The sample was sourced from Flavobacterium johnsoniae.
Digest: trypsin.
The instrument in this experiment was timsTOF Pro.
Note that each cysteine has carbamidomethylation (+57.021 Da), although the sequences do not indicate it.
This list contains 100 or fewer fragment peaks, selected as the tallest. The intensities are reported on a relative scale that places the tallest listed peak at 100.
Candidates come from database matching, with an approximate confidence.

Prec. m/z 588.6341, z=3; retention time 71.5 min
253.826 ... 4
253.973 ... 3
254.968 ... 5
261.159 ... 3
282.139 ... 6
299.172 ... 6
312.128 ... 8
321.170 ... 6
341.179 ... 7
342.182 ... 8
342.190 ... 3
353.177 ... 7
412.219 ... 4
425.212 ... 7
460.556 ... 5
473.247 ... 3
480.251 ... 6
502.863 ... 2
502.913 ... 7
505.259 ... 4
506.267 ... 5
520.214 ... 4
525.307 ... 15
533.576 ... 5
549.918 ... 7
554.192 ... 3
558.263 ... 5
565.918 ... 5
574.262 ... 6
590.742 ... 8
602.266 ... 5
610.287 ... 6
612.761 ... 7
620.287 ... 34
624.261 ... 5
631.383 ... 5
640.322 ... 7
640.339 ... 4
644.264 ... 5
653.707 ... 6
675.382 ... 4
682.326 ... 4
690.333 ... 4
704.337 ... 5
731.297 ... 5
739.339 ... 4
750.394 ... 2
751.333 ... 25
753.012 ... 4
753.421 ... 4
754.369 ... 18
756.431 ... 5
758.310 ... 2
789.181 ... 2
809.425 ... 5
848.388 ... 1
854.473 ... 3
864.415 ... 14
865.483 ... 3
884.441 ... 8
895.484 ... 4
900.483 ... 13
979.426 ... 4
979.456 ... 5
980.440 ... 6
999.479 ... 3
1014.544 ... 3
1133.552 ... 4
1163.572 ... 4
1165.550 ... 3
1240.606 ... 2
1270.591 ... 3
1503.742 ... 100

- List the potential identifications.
  #1 FLPDKAIDLMDEAASK, almost certain

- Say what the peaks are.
  505.259 (y5), 620.287 (y6), 751.333 (y7), 864.415 (y8), 979.426 (y9), 1163.572 (y11), 1503.742 (y14), 261.159 (b2), 473.247 (b4), 900.483 (b8), 602.266 (y6-H2O), 412.219 (int(PDKA)), 525.307 (int(PDKAI))

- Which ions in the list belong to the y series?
  y5, y6, y7, y8, y9, y11 and y14.

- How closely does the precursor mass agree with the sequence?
  Against the calculated m/z of 588.6343, the error is -0.4 ppm.